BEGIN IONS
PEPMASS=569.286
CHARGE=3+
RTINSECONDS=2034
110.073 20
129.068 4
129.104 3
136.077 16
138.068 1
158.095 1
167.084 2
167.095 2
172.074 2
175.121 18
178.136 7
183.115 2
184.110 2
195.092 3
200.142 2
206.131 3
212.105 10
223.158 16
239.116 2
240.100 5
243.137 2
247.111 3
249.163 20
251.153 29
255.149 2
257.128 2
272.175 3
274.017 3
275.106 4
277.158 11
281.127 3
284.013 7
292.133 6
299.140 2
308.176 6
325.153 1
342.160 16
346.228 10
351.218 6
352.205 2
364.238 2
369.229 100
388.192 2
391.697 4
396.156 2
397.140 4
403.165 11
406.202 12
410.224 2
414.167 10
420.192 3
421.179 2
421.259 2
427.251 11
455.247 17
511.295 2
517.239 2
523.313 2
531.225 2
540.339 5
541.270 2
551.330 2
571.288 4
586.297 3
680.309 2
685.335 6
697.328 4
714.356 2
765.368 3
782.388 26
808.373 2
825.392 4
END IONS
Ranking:
- YLEYQQVPNSDPPR (good)
Calculated monoisotopic mass: 1704.8107 Da
Matched intensity: 58%
Bond coverage: 10 of 13
Precursor neutral mass: 1704.836 Da
Stretches of unproven order: Y1-L2, Y4-Q5, S10-D11
Matched peaks: 175.121 [y1] | 272.175 [y2] | 369.229 [y3] | 571.288 [y5] | 685.335 [y6] | 782.388 [y7] | 391.697 [y7++] | 277.158 [b2] | 406.202 [b3] | 697.328 [b5] | 825.392 [b6] | 158.095 [y1-NH3] | 255.149 [y2-NH3] | 351.218 [y3-H2O] | 352.205 [y3-NH3] | 765.368 [y7-NH3] | 388.192 [b3-H2O] | 249.163 [a2] | 184.110 [int. PN-CO] | 212.105 [int. PN] | 243.137 [int. LE] | 257.128 [int. QQ] | 281.127 [int. PNS-H2O] | 292.133 [int. YQ] | 299.140 [int. PNS] | 403.165 [int. EYQ-H2O] | 414.167 [int. PNSD] | 420.192 [int. YQQ] | 421.179 [int. EYQ] | 136.077 [immonium Y]

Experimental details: The sample was obtained from Homo sapiens. Proteins were cut into peptides with trypsin. Spectra were acquired by HCD fragmentation.